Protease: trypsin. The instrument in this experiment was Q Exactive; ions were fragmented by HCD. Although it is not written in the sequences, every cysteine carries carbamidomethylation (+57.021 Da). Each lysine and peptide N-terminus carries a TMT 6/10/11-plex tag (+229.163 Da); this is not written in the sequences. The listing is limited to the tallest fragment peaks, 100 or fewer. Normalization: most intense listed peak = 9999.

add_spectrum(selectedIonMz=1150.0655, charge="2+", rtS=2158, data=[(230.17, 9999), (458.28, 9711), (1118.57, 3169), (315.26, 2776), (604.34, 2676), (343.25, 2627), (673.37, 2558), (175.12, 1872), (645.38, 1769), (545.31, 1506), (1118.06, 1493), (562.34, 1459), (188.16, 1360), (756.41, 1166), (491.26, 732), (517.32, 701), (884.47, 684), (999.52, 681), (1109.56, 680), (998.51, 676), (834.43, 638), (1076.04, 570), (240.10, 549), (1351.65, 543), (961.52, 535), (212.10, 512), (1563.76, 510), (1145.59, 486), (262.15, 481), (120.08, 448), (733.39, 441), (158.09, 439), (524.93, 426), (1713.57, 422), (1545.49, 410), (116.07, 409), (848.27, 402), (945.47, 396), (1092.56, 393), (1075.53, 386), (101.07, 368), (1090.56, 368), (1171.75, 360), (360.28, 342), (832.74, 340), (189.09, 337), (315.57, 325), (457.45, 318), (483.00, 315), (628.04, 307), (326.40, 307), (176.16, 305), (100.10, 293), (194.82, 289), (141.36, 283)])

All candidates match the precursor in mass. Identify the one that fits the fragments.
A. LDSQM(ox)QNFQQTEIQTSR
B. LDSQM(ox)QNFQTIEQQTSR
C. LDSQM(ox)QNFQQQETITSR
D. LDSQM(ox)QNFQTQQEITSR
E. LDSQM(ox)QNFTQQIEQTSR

Answer: A

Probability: 99%
Labelled peaks:
230.17: tag ion
458.28: b2
1118.57: precursor-CH4SO 2+ M+1
315.26: a1
604.34: y5
343.25: b1
673.37: b4
175.12: y1
645.38: a4
545.31: b3
1118.06: precursor-CH4SO 2+
756.41: b5-CH4SO
491.26: y4
517.32: a3
884.47: b6-CH4SO
999.52: b7-CH4SO M+1
998.51: b7-CH4SO
834.43: y7
1351.65: y11
1145.59: b8-CH4SO
262.15: y2
120.08: F immonium
733.39: y6
158.09: y1-NH3
945.47: y8-NH3
101.07: Q immonium
1090.56: y9
189.09: int TS